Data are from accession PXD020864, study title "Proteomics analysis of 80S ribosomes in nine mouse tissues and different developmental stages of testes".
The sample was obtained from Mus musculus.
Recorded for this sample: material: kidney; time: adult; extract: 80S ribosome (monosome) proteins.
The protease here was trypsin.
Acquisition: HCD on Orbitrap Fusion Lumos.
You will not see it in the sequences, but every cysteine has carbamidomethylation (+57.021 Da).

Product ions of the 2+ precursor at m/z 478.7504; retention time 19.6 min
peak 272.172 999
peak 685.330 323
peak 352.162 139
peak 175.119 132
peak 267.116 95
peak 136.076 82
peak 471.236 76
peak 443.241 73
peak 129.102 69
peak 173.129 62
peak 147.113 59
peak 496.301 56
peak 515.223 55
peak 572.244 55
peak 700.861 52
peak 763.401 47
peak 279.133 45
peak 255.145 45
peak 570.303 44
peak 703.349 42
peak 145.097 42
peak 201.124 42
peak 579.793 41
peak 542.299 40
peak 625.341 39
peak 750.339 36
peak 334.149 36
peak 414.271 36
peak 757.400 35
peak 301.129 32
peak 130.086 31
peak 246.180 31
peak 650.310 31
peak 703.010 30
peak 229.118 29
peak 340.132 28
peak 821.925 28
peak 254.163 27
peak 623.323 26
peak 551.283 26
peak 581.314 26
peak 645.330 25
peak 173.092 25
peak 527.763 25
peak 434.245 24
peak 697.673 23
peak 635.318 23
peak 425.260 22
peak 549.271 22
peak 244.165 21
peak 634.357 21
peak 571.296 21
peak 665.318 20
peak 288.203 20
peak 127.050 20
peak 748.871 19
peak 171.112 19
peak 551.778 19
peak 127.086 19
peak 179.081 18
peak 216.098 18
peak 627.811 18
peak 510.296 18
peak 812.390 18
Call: LGYHVDPR - almost certain
Theoretical neutral mass: 955.4876 Da
Matched intensity: 56%
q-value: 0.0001
Protein match: Large ribosomal subunit protein mL64 (Gadd45gip1, Q9CR59)
Protein positions: 164-171
Organism: Mus musculus
Neutral mass: 955.486 Da
Order not shown by the fragments: L1-G2
Annotation: 175.119: y1+ | 272.172: y2+ | 623.323: y5+ | 171.112: b2+ | 471.236: b4+ | 570.303: b5+ | 685.330: b6+ | 254.163: y2-H2O+ | 255.145: y2-NH3+ | 443.241: a4+ | 301.129: int(YH) | 352.162: int(HVD) | 515.223: int(YHVD) | 136.076: immonium Y